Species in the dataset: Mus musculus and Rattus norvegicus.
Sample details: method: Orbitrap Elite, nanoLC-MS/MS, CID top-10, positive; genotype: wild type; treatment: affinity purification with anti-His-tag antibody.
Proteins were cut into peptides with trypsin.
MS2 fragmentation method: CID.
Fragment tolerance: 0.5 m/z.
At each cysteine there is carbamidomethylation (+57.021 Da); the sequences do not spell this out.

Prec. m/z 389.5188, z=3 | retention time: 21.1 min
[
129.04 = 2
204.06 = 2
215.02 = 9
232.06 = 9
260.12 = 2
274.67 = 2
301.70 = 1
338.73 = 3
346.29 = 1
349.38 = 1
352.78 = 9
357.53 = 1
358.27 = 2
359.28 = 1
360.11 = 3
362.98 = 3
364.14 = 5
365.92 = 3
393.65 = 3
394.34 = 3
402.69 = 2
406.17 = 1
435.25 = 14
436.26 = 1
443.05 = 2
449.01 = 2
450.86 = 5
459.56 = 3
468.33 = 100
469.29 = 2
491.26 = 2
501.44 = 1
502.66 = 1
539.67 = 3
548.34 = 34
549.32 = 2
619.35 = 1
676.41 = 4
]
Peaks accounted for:
- 364.14: y(3) +CGK
- 435.25: y(4) +A
- 274.67: y(5)(2+) +L
- 676.41: y(6) +K
- 338.73: y(6)(2+)
- 468.33: y(8)(2+) +MQ
- 232.06: b(2) +AC
- 362.98: b(3) +M
- 129.04: y(1)-H2O
- 215.02: b(2)-NH3
- 548.34: y(5) or y(9)(2+)
- 436.26: y(4)+i
Suggested sequence: ACMQKLACGK - near certain, 99%
Mods: only the fixed ones | Error: -5.2 ppm | Explained intensity: 76% | Cleavages seen: 6 of 9 | Neutral mass: 1165.535 Da | Order not shown by the fragments: A1-C2, C8-K10